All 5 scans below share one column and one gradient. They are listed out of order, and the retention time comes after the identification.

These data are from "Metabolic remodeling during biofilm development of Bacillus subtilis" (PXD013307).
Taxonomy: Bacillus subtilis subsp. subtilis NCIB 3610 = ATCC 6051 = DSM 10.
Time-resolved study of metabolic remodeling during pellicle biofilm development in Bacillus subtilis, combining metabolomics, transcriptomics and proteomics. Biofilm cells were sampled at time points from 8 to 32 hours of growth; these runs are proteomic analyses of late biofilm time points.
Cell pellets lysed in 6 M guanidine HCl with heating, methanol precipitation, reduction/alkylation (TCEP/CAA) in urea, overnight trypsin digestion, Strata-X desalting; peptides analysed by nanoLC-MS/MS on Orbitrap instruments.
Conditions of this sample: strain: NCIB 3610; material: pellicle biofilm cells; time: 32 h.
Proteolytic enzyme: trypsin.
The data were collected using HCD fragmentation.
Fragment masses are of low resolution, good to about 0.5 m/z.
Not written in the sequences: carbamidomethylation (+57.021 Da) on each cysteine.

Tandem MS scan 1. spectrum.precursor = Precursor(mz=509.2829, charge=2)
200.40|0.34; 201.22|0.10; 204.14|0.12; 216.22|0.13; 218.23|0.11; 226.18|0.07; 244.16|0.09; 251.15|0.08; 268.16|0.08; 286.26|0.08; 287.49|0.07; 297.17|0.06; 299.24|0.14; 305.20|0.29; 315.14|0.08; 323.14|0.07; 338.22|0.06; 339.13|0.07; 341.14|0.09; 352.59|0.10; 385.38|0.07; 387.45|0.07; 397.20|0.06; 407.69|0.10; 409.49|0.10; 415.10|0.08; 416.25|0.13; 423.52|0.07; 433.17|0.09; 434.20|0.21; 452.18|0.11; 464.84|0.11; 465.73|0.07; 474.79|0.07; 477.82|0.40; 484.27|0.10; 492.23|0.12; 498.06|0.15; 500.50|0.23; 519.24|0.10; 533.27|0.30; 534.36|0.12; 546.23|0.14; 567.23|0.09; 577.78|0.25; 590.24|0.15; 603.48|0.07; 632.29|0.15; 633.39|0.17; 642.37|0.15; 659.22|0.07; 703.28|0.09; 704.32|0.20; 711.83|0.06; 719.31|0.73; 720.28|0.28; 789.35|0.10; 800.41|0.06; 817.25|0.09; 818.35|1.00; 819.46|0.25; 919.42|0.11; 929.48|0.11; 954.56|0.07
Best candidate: AQVSVVETGK
ID confidence: 0.99
Alternative assignments: none
What each peak is: 204.14 -> y2; 305.20 -> y3; 434.20 -> y4; 533.27 -> y5; 632.29 -> y6; 719.31 -> y7; 818.35 -> y8; 299.24 -> b3; 800.41 -> y8-H2O; 929.48 -> y9-NH3; 567.23 -> b6-NH3; 500.50 -> precursor-H2O++; 534.36 -> y5 M+1; 720.28 -> y7 M+1; 819.46 -> y8 M+1
tR = 22.0 min

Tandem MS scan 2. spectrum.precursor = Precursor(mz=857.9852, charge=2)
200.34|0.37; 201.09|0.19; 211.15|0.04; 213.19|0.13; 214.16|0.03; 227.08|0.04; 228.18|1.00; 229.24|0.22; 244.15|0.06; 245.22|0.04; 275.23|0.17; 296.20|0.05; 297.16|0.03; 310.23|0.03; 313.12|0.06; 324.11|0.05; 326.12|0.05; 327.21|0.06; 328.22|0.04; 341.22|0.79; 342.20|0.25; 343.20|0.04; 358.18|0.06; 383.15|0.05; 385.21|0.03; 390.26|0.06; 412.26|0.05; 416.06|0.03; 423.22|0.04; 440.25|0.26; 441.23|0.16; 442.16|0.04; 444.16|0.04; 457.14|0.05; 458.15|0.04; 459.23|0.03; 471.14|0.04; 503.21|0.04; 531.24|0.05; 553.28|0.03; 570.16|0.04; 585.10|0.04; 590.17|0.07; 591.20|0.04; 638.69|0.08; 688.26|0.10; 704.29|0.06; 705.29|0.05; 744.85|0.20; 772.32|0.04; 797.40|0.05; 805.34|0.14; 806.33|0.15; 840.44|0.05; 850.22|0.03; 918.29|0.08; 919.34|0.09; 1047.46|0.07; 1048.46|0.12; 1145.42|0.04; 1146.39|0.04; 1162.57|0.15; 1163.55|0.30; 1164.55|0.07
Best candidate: NIIVLDEITNSLDKK
ID confidence: 0.99
Alternative assignments: none
What each peak is: 275.23 -> y2; 390.26 -> y3; 503.21 -> y4; 590.17 -> y5; 704.29 -> y6; 805.34 -> y7; 1047.46 -> y9; 1162.57 -> y10; 638.69 -> y11++; 688.26 -> y12++; 744.85 -> y13++; 228.18 -> b2; 341.22 -> b3; 440.25 -> b4; 553.28 -> b5; 797.40 -> b7; 211.15 -> b2-NH3; 324.11 -> b3-NH3; 423.22 -> b4-NH3; 200.34 -> a2; 313.12 -> a3; 412.26 -> a4; 591.20 -> y5 M+1
tR = 52.8 min

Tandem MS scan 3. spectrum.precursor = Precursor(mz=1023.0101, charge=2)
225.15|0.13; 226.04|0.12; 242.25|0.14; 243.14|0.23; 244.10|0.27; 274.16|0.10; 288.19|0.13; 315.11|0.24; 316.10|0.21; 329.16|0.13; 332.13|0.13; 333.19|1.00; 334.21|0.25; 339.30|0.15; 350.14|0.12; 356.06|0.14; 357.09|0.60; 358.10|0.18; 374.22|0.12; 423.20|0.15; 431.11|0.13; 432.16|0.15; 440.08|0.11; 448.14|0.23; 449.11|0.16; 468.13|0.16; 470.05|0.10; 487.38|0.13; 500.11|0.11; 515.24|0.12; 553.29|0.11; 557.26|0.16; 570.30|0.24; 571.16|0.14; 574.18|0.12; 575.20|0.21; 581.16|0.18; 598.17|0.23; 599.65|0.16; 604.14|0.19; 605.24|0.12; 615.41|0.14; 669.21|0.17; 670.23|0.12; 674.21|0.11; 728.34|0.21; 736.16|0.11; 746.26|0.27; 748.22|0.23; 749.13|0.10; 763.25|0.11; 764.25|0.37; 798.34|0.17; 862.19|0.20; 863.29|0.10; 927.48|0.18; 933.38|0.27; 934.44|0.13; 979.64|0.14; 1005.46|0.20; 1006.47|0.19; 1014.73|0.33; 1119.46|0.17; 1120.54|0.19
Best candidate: KLDQIAEQWANGSGVDWK
ID confidence: 0.99
Alternative assignments: none
What each peak is: 333.19 -> y2; 448.14 -> y3; 604.14 -> y5; 748.22 -> y7; 862.19 -> y8; 933.38 -> y9; 1119.46 -> y10; 242.25 -> b2; 357.09 -> b3; 598.17 -> b5; 669.21 -> b6; 798.34 -> b7; 315.11 -> y2-H2O; 431.11 -> y3-NH3; 674.21 -> y6-NH3; 225.15 -> b2-NH3; 468.13 -> b4-NH3; 581.16 -> b5-NH3; 329.16 -> a3; 570.30 -> a5; 1014.73 -> precursor-NH3++; 358.10 -> b3 M+1; 749.13 -> y7 M+1; 863.29 -> y8 M+1; 934.44 -> y9 M+1
tR = 43.6 min

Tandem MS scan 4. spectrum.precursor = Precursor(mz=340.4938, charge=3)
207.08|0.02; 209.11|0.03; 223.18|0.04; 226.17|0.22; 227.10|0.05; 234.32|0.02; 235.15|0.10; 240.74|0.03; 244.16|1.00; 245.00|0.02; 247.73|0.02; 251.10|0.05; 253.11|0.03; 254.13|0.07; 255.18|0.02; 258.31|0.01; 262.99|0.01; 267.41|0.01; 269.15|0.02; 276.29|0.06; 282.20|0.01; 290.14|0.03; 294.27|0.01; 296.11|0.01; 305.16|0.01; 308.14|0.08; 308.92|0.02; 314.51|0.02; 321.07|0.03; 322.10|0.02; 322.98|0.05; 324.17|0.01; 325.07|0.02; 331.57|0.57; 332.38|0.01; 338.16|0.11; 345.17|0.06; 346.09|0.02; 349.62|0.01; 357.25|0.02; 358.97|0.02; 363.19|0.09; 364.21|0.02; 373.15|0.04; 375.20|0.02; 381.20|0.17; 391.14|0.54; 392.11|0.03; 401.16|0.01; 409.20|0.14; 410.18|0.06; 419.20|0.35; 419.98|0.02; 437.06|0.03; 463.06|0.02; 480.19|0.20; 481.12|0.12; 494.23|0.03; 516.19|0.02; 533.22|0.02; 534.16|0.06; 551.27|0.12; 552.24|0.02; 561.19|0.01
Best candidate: DAGNEKEEK
ID confidence: 0.85
Alternative assignments: none
What each peak is: 276.29 -> y2; 331.57 -> y5++; 308.14 -> b6++; 226.17 -> b3-H2O; 235.15 -> b5-H2O++; 244.16 -> b3 or b5++
tR = 14.6 min

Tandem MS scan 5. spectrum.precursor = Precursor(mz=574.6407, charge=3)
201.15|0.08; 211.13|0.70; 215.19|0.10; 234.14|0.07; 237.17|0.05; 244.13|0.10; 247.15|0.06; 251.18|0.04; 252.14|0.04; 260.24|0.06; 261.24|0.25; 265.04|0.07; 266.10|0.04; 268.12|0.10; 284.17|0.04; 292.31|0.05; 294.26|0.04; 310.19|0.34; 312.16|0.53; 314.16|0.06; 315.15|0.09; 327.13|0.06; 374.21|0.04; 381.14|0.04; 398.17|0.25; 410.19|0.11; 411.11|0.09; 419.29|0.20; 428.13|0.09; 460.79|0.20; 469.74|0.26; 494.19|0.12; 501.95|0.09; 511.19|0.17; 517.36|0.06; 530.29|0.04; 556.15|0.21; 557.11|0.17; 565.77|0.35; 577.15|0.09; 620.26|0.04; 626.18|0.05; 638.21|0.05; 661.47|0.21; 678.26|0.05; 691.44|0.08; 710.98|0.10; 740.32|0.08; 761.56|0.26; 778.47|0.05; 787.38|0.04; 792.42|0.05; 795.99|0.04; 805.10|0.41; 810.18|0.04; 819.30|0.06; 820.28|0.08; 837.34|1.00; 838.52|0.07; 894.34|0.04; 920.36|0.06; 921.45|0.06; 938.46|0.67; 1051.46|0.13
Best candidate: ISTVSTERPKEPYSK
ID confidence: 0.99
Alternative assignments: none
What each peak is: 234.14 -> y2; 494.19 -> y4; 312.16 -> y5++; 661.47 -> y11++; 710.98 -> y12++; 761.56 -> y13++; 805.10 -> y14++; 201.15 -> b2; 284.17 -> b3-H2O
tR = 20.3 min